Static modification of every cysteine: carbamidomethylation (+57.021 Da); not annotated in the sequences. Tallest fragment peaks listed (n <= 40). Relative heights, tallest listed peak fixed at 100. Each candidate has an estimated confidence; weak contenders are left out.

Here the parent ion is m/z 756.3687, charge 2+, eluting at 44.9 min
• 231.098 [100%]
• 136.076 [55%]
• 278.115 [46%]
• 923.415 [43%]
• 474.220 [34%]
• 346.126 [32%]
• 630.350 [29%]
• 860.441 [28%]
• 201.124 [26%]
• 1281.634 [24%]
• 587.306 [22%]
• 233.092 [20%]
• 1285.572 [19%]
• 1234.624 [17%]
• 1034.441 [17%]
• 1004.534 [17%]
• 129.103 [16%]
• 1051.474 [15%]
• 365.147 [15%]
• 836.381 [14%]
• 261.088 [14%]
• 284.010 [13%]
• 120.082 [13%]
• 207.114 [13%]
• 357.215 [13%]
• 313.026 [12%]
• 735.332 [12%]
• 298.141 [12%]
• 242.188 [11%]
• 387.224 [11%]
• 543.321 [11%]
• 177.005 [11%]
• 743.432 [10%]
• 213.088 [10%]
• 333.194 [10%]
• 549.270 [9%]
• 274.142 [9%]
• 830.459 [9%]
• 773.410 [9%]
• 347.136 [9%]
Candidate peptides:
- YNSSSISSVLKDPD 0.99
Modifications: none; Mass error: +5.1 ppm; Protein: RNA-binding protein FXR2 (FXR2, P51116); Taxon: Homo sapiens; Neutral mass: 1510.723 Da
Fragment assignments:
231.098: y2
346.126: y3
474.220: y4
587.306: y5
773.410: y7
860.441: y8
1234.624: y12
278.115: b2
365.147: b3
1281.634: b12
213.088: y2-H2O
261.088: b2-NH3
347.136: b3-H2O
201.124: int. SI
242.188: int. LK
274.142: int. SSV
357.215: int. LKD
387.224: int. ISSV
136.076: imm(Y)

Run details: Sample source (organism): Homo sapiens. Fragmentation used: HCD.